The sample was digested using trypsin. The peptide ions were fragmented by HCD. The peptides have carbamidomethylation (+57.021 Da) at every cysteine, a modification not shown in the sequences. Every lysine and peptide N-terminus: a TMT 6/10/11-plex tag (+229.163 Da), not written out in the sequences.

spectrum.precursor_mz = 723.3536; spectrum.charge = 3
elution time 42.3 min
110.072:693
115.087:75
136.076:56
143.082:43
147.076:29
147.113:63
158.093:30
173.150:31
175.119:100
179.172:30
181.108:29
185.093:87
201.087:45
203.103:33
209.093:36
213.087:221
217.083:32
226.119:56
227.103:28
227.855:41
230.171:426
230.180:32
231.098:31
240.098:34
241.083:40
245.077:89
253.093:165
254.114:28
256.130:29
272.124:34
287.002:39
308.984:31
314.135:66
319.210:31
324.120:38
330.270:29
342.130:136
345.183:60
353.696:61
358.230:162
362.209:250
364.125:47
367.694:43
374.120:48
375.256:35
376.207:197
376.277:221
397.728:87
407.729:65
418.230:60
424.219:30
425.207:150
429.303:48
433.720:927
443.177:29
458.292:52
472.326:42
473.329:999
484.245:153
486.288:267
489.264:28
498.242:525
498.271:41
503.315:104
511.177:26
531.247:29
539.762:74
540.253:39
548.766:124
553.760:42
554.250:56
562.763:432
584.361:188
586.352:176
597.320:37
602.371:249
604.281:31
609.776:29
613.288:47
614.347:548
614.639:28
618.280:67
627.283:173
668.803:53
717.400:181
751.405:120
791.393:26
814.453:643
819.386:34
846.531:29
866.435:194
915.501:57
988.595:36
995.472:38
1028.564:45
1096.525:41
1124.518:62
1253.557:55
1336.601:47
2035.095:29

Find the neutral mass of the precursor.
It is 2167.039 Da, since (m/z − 1.00728) × 3 gives that value.

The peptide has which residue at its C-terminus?
K, that is, lysine.

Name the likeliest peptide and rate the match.
#1 QQQHDEEETPDEPK 99%

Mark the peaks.
473.329 (y2), 433.720 (b5++), 110.072 (imm. H), 814.453 (y5), 614.347 (b3), 498.242 (b6++), 562.763 (b7++), 230.171 (intact tag), 486.288 (b2), 602.371 (y3), 213.087 (int PD), 376.277 (y1), 376.207 (b4++), 866.435 (b5), 584.361 (y3-H2O), 717.400 (y4), 586.352 (a3), 627.283 (b8++), 253.093 (int HD), 358.230 (b1), 425.207 (b5-NH3++), 342.130 (int PDE), 751.405 (b4), 245.077 (int DE), 185.093 (int PD-CO), 618.280 (b8-H2O++), 314.135 (int TPD), 407.729 (y5++), 1124.518 (b7), 915.501 (y6), 554.250 (b7-NH3++), 1253.557 (b8), 668.803 (b9-H2O++), 458.292 (a2), 374.120 (int DEE), 1336.601 (b9-H2O), 367.694 (b4-NH3++), 553.760 (b7-H2O++), 1096.525 (a7), 324.120 (int PDE-H2O), 995.472 (b6), 597.320 (b3-NH3), 209.093 (int EP-H2O), 203.103 (int ET-CO), 217.083 (int DE-CO), 604.281 (y13+++), 231.098 (int ET), 443.177 (int ETPD), 227.103 (int EP), 511.177 (int HDEE)